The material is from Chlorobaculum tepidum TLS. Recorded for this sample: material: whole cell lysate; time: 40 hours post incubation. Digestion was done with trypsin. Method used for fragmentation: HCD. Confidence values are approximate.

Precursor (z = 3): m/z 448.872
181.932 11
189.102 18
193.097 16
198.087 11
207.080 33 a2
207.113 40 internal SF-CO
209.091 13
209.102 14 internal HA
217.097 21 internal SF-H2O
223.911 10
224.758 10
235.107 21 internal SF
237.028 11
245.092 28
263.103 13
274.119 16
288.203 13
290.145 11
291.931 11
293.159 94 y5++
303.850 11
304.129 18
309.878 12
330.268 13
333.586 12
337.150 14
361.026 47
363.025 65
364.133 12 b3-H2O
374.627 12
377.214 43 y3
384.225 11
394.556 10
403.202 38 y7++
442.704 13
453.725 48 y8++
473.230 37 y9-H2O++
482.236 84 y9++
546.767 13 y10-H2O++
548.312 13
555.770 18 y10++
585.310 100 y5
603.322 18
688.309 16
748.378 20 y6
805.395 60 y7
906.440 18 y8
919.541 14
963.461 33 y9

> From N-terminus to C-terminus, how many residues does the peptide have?
Its length is 12 residues.

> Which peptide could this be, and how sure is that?
M(+15.99)SFGTGYHATTR (confidence 0.99)